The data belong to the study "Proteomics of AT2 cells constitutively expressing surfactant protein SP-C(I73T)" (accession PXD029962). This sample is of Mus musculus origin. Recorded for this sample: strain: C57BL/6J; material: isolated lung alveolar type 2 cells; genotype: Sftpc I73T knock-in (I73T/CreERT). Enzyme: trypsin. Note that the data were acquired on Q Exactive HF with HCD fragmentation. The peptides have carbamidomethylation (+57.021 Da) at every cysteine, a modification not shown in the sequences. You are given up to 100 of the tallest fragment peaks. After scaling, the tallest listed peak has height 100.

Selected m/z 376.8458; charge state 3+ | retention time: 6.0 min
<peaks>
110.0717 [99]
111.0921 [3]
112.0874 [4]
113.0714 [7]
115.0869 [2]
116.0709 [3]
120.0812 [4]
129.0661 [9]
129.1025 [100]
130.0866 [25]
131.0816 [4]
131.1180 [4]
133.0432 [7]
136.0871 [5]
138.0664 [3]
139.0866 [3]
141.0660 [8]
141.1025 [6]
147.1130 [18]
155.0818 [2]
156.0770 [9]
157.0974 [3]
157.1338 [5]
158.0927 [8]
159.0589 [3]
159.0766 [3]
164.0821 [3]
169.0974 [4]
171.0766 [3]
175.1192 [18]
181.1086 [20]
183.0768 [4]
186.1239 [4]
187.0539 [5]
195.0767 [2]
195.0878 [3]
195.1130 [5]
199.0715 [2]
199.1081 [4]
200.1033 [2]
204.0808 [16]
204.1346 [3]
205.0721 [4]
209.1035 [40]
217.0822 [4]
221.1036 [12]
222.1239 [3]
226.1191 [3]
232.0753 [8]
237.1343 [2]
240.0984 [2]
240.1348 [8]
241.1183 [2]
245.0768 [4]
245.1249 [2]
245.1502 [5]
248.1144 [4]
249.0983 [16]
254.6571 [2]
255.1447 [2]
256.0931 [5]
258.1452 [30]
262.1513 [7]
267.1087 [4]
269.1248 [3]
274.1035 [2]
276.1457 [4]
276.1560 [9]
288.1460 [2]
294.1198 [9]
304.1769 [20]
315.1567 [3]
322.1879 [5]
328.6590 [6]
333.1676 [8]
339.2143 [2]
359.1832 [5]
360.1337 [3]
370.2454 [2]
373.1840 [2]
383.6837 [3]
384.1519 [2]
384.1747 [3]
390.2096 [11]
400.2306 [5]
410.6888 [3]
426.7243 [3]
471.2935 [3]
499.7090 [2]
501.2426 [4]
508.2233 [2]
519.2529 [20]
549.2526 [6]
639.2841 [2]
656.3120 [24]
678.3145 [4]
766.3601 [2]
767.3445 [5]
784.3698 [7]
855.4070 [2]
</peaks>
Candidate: ICAQHEQSR, 99%
Error: +1.2 ppm
Explained intensity: 30%
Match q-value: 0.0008
Protein match: Platelet-activating factor acetylhydrolase 2, cytoplasmic (Pafah2, Q8VDG7)
Observed mass: 1127.516 Da
Residues whose order the peaks leave open: none
Peak annotations: 175.12 (y1) | 262.15 (y2) | 390.21 (y3) | 519.25 (y4) | 656.31 (y5) | 328.66 (y5 2+) | 784.37 (y6) | 855.41 (y7) | 508.22 (y8 2+) | 158.09 (y1-NH3) | 245.12 (y2-NH3) | 373.18 (y3-NH3) | 501.24 (y4-H2O) | 639.28 (y5-NH3) | 766.36 (y6-H2O) | 767.34 (y6-NH3) | 383.68 (y6-H2O 2+) | 384.17 (y6-NH3 2+) | 499.71 (y8-NH3 2+) | 360.13 (internal CAQ) | 110.07 (H immonium) | 112.09 (R-NH3 immonium) | 133.04 (C(cam) immonium)